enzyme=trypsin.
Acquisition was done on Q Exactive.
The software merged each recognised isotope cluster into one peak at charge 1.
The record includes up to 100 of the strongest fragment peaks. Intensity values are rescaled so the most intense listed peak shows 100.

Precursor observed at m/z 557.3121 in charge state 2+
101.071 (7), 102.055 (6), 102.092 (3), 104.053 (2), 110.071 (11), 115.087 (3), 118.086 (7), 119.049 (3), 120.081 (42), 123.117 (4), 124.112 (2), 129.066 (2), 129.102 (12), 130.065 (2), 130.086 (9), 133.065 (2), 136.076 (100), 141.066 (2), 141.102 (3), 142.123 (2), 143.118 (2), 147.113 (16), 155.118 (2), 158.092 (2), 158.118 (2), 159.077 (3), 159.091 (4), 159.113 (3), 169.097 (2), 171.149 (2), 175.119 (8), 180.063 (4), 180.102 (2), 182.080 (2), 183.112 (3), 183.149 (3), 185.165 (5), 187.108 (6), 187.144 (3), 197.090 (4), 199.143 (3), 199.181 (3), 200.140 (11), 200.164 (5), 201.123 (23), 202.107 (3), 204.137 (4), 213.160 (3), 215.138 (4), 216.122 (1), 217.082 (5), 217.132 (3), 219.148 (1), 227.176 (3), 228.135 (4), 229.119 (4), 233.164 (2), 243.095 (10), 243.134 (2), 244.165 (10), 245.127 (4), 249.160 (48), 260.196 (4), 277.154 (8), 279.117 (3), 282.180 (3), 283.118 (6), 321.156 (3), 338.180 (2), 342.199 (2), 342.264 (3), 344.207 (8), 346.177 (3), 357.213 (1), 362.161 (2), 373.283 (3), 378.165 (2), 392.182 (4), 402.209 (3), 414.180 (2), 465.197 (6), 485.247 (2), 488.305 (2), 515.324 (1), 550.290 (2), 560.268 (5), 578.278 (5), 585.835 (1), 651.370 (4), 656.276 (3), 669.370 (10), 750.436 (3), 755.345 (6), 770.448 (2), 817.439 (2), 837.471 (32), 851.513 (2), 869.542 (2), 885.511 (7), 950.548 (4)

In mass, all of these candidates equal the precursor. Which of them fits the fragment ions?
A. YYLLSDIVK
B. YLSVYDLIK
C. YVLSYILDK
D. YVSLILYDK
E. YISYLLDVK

The answer is B, YLSVYDLIK. A count of matched b and y ions gives 2 for A, 9 for B, 4 for C, 3 for D and 5 for E.

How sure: high
Peak labels:
mz,ion
147.113,y1
260.196,y2
373.283,y3
488.305,y4
651.370,y5
750.436,y6
837.471,y7
950.548,y8
277.154,b2
129.102,y1-H2O
130.086,y1-NH3
346.177,b3-H2O
249.160,a2
342.199,int. DLI
378.165,int. VYD
392.182,int. YDL
465.197,int. SVYD
136.076,Y immonium